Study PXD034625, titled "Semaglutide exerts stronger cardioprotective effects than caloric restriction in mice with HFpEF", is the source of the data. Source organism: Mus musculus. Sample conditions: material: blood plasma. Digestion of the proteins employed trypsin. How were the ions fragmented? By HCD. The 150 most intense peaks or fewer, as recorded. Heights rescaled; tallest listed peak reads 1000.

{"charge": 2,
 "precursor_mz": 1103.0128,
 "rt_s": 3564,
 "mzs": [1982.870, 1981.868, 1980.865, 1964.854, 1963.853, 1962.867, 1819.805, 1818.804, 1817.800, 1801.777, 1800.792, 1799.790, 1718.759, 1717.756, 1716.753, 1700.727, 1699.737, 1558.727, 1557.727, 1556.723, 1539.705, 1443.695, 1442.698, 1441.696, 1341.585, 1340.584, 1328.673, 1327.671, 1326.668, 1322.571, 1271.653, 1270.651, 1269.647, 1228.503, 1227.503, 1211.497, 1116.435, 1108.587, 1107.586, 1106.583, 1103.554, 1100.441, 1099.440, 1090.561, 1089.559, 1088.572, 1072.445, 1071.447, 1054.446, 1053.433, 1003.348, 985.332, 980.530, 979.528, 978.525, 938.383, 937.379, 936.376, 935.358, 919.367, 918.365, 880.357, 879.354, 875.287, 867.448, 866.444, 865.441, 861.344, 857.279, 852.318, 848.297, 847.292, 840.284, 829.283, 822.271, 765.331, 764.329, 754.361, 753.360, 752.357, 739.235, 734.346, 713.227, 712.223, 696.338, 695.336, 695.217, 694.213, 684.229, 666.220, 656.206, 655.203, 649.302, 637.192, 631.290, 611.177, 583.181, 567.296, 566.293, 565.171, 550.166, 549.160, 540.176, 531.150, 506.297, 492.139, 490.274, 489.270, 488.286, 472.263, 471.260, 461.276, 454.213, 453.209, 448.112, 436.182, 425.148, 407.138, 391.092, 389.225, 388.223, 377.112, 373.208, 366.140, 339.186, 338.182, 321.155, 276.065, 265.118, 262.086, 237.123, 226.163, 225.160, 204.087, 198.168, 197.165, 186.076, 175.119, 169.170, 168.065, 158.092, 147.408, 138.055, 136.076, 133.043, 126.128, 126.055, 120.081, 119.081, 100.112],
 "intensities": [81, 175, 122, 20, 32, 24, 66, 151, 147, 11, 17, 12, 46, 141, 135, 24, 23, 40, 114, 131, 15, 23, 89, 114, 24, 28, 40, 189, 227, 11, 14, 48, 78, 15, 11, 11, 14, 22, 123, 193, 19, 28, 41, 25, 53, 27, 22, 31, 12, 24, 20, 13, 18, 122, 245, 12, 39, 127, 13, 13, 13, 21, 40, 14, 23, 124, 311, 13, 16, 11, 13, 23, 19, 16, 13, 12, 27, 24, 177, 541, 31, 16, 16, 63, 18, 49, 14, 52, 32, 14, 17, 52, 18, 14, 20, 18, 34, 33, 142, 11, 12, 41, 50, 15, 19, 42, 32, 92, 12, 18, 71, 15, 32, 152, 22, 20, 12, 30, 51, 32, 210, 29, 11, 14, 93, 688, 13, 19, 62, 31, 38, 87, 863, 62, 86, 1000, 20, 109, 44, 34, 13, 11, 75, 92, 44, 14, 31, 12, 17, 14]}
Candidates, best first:
1. (+26.02)-VVYTC(+57.02)DDGYQLLGEIDYR: 0.80
Observed mass: 2204.011 Da
Fragment matches: 133.043 [immonium C(cam)] | 136.076 [immonium Y] | 158.092 [y1-NH3] | 175.119 [y1] | 197.165 [a2] | 198.168 [a2 iso1] | 225.160 [b2] | 226.163 [b2 iso1] | 237.123 [internal YT-CO] | 262.086 [internal TC(+57.02)] | 265.118 [internal YT] | 276.065 [internal C(+57.02)D] | 321.155 [y2-NH3] | 338.182 [y2] | 339.186 [y2 iso1] | 377.112 [internal TC(+57.02)D] | 388.223 [b3] | 389.225 [b3 iso1] | 391.092 [internal C(+57.02)DD] | 407.138 [internal YTC(+57.02)-H2O] | 425.148 [internal YTC(+57.02)] | 436.182 [y3-NH3] | 448.112 [internal C(+57.02)DDG] | 453.209 [y3] | 454.213 [y3 iso1] | 461.276 [a4] | 471.260 [b4-H2O] | 472.263 [b4-H2O iso1] | 489.270 [b4] | 490.274 [b4 iso1] | 492.139 [internal TC(+57.02)DD] | 540.176 [internal YTC(+57.02)D] | 566.293 [y4] | 567.296 [y4 iso1] | 631.290 [b5-H2O] | 649.302 [b5] | 695.336 [y5] | 696.338 [y5 iso1] | 734.346 [y6-H2O] | 752.357 [y6] | 753.360 [y6 iso1] | 754.361 [y6 iso2] | 764.329 [b6] | 765.331 [b6 iso1] | 861.344 [b7-H2O] | 865.441 [y7] | 866.444 [y7 iso1] | 867.448 [y7 iso2] | 879.354 [b7] | 880.357 [b7 iso1] | 918.365 [b8-H2O] | 919.367 [b8-H2O iso1] | 936.376 [b8] | 937.379 [b8 iso1] | 938.383 [b8 iso2] | 978.525 [y8] | 979.528 [y8 iso1] | 980.530 [y8 iso2] | 1071.447 [a9] | 1072.445 [a9 iso1] | 1088.572 [y9-H2O] | 1089.559 [y9-NH3] | 1090.561 [y9-NH3 iso1] | 1099.440 [b9] | 1100.441 [b9 iso1] | 1106.583 [y9] | 1107.586 [y9 iso1] | 1108.587 [y9 iso2] | 1227.503 [b10] | 1228.503 [b10 iso1] | 1269.647 [y10] | 1270.651 [y10 iso1] | 1271.653 [y10 iso2] | 1322.571 [b11-H2O] | 1326.668 [y11] | 1327.671 [y11 iso1] | 1328.673 [y11 iso2] | 1340.584 [b11] | 1341.585 [b11 iso1] | 1441.696 [y12] | 1442.698 [y12 iso1] | 1443.695 [y12 iso2] | 1539.705 [y13-NH3] | 1556.723 [y13] | 1557.727 [y13 iso1] | 1558.727 [y13 iso2] | 1699.737 [y14-NH3] | 1700.727 [y14-NH3 iso1] | 1716.753 [y14] | 1717.756 [y14 iso1] | 1718.759 [y14 iso2] | 1799.790 [y15-H2O] | 1800.792 [y15-H2O iso1] | 1817.800 [y15] | 1818.804 [y15 iso1] | 1819.805 [y15 iso2] | 1962.867 [y16-H2O] | 1963.853 [y16-NH3] | 1964.854 [y16-NH3 iso1] | 1980.865 [y16] | 1981.868 [y16 iso1] | 1982.870 [y16 iso2]